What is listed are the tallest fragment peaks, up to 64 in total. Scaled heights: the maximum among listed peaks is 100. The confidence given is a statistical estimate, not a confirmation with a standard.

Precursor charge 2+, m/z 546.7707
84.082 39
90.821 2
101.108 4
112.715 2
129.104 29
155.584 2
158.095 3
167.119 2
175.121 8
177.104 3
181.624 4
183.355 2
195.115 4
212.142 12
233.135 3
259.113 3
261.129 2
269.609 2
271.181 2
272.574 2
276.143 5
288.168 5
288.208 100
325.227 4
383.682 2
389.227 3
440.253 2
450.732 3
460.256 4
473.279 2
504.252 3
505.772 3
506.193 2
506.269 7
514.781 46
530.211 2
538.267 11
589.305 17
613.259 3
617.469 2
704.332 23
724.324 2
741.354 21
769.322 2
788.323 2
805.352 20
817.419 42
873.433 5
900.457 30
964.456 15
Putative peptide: KM[Oxidation]IDEGDLR
Confidence: 99%
Next best: none close
PTMs: oxidation on M2
Formula: C44H77N13O17S
Theoretical neutral mass: 1091.5281 Da
Mass error: -1.2 ppm
Share of listed intensity explained: 82%
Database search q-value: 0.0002
Organism: Arabidopsis thaliana
Order not shown by the fragments: G6-D7
Peak assignments:
| m/z | ion |
|---|---|
| 84.082 | imm(K-NH3) |
| 101.108 | a1 |
| 158.095 | y1-NH3 |
| 175.121 | y1 |
| 212.142 | b2-CH4SO |
| 233.135 | internal-M[Oxidation]I-CO |
| 259.113 | b2-NH3 |
| 261.129 | internal-M[Oxidation]I |
| 271.181 | y2-NH3 |
| 276.143 | b2 |
| 288.208 | y2 |
| 325.227 | b3-CH4SO |
| 389.227 | b3 |
| 460.256 | y4 |
| 504.252 | b4 |
| 514.781 | prec-CH4SO²⁺ |
| 538.267 | prec-NH3²⁺ |
| 589.305 | y5 |
| 704.332 | y6 |
| 741.354 | b7-CH4SO |
| 788.323 | b7-NH3 |
| 805.352 | b7 |
| 817.419 | y7 |
| 900.457 | y8-CH4SO |
| 964.456 | y8 |

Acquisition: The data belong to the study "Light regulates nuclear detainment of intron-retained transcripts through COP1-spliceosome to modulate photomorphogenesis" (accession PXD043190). Organism of origin: Arabidopsis thaliana. Conditions of this sample: genotype: DCS3 overexpression (HA tag); treatment: immunoprecipitation bait DCS3 (HA tag). The enzyme used for digestion was trypsin. Spectra from Orbitrap Fusion, fragmentation method HCD.